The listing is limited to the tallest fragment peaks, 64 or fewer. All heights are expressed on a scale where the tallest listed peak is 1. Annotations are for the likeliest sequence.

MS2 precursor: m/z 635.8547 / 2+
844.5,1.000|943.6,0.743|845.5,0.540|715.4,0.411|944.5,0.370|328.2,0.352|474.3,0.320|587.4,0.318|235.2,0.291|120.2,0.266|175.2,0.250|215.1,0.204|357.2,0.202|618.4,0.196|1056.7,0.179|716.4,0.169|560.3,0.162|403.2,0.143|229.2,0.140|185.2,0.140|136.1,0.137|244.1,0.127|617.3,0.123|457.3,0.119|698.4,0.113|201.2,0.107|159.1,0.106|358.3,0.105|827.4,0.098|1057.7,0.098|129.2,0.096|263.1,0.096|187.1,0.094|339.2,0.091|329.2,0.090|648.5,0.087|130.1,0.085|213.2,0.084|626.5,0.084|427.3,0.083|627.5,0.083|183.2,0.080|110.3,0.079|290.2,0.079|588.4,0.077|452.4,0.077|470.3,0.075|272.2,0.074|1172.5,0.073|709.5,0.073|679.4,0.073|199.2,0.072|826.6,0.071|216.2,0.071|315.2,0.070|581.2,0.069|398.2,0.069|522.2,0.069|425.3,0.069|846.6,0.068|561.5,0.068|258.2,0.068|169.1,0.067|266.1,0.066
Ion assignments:
- y1, 175.2
- a2, 187.1
- b2, 215.1
- y2-H2O, 272.2
- y2, 290.2
- b3, 328.2
- y3, 403.2
- b4, 427.3
- y4-NH3, 457.3
- y4, 474.3
- y5, 587.4
- y5 iso1, 588.4
- y6-NH3, 698.4
- y6, 715.4
- y6 iso1, 716.4
- y7-H2O, 826.6
- y7-NH3, 827.4
- y7, 844.5
- y7 iso1, 845.5
- y8, 943.6
- y8 iso1, 944.5
- y9, 1056.7
- y9 iso1, 1057.7
Best match: VDIVEQLAIDR
Confidence: firm
Molecular formula: C55H95N15O19
Calculated monoisotopic mass: 1269.6929 Da
Matched intensity: 58%
Backbone bonds with an ion: 9 of 10
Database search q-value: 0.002
Precursor neutral mass: 1269.695 Da
Order taken from the database: V1-D2

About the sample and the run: The protease used was trypsin. Instrument = Orbitrap Fusion; fragmentation = HCD. Fragment m/z values are accurate only to about 0.5.